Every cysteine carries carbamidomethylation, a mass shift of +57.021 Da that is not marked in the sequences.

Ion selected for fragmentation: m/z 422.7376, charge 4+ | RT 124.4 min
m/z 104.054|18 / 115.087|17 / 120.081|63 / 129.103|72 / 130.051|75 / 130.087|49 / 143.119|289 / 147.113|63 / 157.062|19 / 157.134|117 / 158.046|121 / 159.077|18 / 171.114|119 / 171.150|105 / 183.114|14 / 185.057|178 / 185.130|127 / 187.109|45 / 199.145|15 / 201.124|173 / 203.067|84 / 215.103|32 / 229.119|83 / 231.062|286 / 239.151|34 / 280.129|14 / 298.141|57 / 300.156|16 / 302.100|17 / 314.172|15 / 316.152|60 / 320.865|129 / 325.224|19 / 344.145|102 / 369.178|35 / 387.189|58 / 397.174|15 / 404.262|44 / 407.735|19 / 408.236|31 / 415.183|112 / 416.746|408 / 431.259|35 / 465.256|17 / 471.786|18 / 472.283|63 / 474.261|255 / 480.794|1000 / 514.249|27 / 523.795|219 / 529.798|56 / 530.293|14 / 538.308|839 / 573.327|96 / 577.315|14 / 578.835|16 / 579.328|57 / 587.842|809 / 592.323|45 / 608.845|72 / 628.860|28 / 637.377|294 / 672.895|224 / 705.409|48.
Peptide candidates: {"N(deam)DLAVVDVRIGMTRK": "secure, 99%"}
PTMs: deamidation on N1; Calculated monoisotopic mass: 1686.9087 Da; Precursor neutral mass: 1686.921 Da; Residues the ladder does not order: N1-D2, T13-R14
Fragment matches: 147.113 y1, 404.262 y3, 592.323 y5, 705.409 y6, 431.259 y7(2+), 480.794 y8(2+), 320.865 y8(3+), 538.308 y9(2+), 587.842 y10(2+), 637.377 y11(2+), 672.895 y12(2+), 231.062 b2, 344.145 b3, 415.183 b4, 514.249 b5, 577.315 b11(2+), 129.103 y1-H2O, 130.087 y1-NH3, 471.786 y8-H2O(2+), 472.283 y8-NH3(2+), 529.798 y9-NH3(2+), 578.835 y10-H2O(2+), 579.328 y10-NH3(2+), 628.860 y11-NH3(2+), 397.174 b4-H2O, 203.067 a2, 316.152 a3, 387.189 a4, 143.119 AV-CO internal, 157.134 LA-CO internal, 171.114 AV internal, 171.150 VV-CO internal, 185.130 LA internal, 187.109 VD-CO internal, 199.145 VV internal, 201.124 DL-CO internal, 215.103 VD internal, 229.119 DL internal, 300.156 DLA internal, 314.172 VVD internal, 104.054 immonium M

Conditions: This one is from Homo sapiens. Sample details: method: Q Exactive, LC-MS/MS. Proteolytic enzyme: trypsin. How were the ions fragmented? By HCD.